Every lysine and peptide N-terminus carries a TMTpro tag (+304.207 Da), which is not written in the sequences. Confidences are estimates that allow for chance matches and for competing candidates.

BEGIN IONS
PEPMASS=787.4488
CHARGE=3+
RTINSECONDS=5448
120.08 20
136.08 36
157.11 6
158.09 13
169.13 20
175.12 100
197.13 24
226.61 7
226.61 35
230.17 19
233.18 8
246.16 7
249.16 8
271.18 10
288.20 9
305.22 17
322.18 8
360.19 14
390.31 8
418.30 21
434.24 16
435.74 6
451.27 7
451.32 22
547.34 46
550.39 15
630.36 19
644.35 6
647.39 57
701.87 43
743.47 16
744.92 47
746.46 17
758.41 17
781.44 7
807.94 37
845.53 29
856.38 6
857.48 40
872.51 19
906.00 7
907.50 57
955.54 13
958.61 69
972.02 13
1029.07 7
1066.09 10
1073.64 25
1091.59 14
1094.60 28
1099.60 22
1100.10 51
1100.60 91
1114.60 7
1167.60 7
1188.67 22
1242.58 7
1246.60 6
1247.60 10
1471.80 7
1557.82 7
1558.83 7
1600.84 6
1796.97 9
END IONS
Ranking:
* IEPVEGSRDDIVVPVYLR, firm
Modifications: only the fixed ones
Calculated monoisotopic mass: 2359.3072 Da
Precursor error: +7.4 ppm
Order taken from the database: P3-V4, G6-R8
Assigned peaks: 136.08 immonium Y | 157.11 y1-H2O | 158.09 y1-NH3 | 169.13 internal PV-CO | 175.12 y1 | 197.13 internal PV | 271.18 y2-NH3 | 288.20 y2 | 305.22 whole tag | 360.19 internal PVY | 390.31 a1 | 418.30 b1 | 434.24 y3-NH3 | 451.27 y3 | 547.34 b2 | 630.36 y5-NH3 | 644.35 b9++ | 647.39 y5 | 701.87 b10++ | 743.47 b4 | 744.92 y13++ | 746.46 y6 | 758.41 b11++ | 781.44 precursor-H2O+++ | 807.94 b12++ | 845.53 y7 | 857.48 b13++ | 872.51 b5 | 906.00 b14++ | 907.50 y16++ | 955.54 b15++ | 958.61 y8 | 972.02 y17++ | 1073.64 y9 | 1188.67 y10 | 1471.80 y13-NH3 | 1600.84 y14-NH3 | 1796.97 y16-NH3

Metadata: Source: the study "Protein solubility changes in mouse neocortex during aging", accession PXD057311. Sample species: Mus musculus. Protease used: trypsin. Instrument = Orbitrap Exploris 480; fragmentation = HCD.